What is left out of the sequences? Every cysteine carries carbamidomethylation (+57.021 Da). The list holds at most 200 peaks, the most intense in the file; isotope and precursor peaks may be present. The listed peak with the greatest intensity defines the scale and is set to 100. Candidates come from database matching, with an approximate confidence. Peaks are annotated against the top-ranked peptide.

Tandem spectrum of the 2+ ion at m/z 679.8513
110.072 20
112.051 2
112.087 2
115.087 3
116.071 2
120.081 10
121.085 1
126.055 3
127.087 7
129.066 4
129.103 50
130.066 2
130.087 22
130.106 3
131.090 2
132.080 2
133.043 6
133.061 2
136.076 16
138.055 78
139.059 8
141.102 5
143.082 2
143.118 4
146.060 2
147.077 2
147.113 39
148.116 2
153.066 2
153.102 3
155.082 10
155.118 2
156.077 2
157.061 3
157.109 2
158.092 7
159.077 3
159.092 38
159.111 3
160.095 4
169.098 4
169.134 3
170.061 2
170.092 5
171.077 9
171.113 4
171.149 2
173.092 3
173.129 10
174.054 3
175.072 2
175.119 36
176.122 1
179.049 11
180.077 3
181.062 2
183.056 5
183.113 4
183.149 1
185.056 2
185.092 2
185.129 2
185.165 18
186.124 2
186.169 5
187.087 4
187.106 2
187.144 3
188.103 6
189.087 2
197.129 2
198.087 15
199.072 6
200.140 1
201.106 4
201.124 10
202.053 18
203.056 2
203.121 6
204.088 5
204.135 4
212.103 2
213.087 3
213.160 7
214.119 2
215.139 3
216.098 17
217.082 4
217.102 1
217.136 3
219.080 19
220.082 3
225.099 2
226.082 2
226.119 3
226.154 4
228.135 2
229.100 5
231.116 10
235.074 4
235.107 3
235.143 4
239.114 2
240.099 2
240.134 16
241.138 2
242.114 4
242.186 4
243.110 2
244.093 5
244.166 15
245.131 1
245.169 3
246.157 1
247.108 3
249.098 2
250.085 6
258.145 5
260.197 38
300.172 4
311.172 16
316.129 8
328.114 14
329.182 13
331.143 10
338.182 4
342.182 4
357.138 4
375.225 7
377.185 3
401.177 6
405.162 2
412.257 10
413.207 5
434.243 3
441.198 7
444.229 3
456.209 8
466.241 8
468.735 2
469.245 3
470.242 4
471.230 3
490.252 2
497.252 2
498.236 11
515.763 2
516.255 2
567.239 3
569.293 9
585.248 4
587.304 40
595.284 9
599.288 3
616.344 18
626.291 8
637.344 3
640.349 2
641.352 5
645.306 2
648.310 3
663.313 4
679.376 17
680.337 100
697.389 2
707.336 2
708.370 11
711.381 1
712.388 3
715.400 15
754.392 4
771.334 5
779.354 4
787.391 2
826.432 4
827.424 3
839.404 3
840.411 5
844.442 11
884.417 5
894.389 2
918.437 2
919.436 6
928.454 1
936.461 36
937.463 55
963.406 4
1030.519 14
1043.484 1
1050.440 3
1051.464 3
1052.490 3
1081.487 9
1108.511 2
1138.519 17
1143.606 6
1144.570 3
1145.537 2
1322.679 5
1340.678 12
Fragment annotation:
| m/z | ion |
|---|---|
| 147.113 | y1+ |
| 260.197 | y2+ |
| 375.225 | y3+ |
| 490.252 | y4+ |
| 587.304 | y5+ |
| 715.400 | y6+ |
| 844.442 | y7+ |
| 1030.519 | y8+ |
| 515.763 | y8++ |
| 1143.606 | y9+ |
| 216.098 | b2+ |
| 329.182 | b3+ |
| 129.103 | y1-H2O+ |
| 130.087 | y1-NH3+ |
| 242.186 | y2-H2O+ |
| 569.293 | y5-H2O+ |
| 697.389 | y6-H2O+ |
| 826.432 | y7-H2O+ |
| 198.087 | b2-H2O+ |
| 199.072 | b2-NH3+ |
| 311.172 | b3-H2O+ |
| 497.252 | b4-H2O+ |
| 498.236 | b4-NH3+ |
| 626.291 | b5-H2O+ |
| 754.392 | b6-H2O+ |
| 1081.487 | b9-H2O+ |
| 188.103 | a2+ |
| 328.114 | int. PDD |
| 441.198 | int. PDDL |
| 456.209 | int. KPDD |
| 159.092 | imm. W |
| 130.106 | y1-H2O+ isotope |
| 131.090 | y1-NH3+ isotope |
| 148.116 | y1+ isotope |
| 160.095 | imm. W isotope |
| 217.102 | b2+ isotope |
Interpretation: QSLWEKPDDLK
Est. probability: 99%
Mass error: +0.2 ppm
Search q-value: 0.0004

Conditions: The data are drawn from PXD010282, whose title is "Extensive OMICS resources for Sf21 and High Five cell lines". The study covers Spodoptera frugiperda and Trichoplusia ni. Recorded for this sample: strain: Sf21; material: cells; extract: tryptic peptides, high pH reversed-phase prefractionated; method: MaxQuant Andromeda peak list, HCD FTMS. Peptides were generated by digestion with trypsin. Charge deconvolution was applied to those fragments whose charge was readable.